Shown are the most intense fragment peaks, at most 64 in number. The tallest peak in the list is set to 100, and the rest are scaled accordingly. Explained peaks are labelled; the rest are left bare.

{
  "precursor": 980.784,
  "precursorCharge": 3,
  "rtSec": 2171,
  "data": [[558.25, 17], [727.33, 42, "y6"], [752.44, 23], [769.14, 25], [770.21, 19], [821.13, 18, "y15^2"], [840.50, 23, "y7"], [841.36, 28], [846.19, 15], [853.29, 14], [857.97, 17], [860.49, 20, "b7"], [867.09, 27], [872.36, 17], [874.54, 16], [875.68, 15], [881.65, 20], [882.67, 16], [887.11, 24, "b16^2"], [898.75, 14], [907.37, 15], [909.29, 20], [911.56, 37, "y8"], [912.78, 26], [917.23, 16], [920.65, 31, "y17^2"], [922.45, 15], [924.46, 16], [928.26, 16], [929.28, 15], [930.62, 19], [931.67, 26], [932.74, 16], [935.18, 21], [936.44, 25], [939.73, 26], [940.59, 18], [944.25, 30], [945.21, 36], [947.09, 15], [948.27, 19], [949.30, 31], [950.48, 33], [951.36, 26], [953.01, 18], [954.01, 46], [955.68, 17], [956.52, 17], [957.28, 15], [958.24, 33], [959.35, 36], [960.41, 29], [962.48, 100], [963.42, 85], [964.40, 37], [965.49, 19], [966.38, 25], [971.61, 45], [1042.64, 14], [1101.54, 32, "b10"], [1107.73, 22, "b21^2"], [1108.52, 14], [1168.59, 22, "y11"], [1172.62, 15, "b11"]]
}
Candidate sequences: {"C(+57.02)QNSKLEAAVAQSEQQGEAALSDARC(+47.98)K": "35%"}
Precursor neutral mass: 2939.330 Da

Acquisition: The sample comes from Homo sapiens. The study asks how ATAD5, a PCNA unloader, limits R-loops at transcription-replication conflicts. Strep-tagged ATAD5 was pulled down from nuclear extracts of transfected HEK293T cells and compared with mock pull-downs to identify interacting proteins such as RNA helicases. Sample details: strain: HEK293T; material: nuclear extract; extract: Strep-Tactin pull-down. Enzyme used for proteolysis: trypsin. Instrument: Orbitrap Fusion Lumos (fragmentation by CID). Fragments were measured at unit resolution, so match them within 0.5 m/z.